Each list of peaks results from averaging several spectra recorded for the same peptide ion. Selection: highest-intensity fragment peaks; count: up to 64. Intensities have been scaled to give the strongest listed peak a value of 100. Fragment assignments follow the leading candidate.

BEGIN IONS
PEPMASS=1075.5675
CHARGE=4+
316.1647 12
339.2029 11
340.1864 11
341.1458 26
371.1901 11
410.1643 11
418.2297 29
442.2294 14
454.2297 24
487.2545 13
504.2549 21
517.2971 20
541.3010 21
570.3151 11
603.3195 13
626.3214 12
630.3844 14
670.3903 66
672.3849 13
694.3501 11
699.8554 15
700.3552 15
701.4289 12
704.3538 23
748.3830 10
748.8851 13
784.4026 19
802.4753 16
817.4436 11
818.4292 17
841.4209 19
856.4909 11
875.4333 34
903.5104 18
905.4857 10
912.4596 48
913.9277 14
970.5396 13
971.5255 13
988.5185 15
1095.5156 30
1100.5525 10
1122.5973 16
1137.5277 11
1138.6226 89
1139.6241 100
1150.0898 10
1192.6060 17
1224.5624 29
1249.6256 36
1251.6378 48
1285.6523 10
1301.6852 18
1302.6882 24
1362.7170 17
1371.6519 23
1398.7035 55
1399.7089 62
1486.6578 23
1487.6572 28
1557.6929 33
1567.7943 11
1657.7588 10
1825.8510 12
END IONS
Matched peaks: y6 (504.2549) | y7 (603.3195) | y10 (875.4333) | y11 (988.5185) | y13 (1192.6060) | y14 (1249.6256) | y15 (1362.7170) | b16++ (856.4909) | b21++ (1100.5525) | b22++ (1150.0898) | y3-NH3 (316.1647) | y29-H2O++ (1285.6523)
Proposed peptide: VSYGTIVNVRPVQIQGGDDSNVIGAIGGAVLGGFLGNTVGGGTGR, 90%
Mods: none
Elemental formula: C186H304N56O61
Monoisotopic mass: 4298.2407 Da
Explained intensity: 14%
Bond coverage: 10 of 44
Taxon: Escherichia coli
Stretches of unproven order: V1-G16, G17-N21, I23-V30, G33-F34, G36-T38, G40-R45

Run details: Biological source: Escherichia coli. The peptide ions were fragmented by HCD.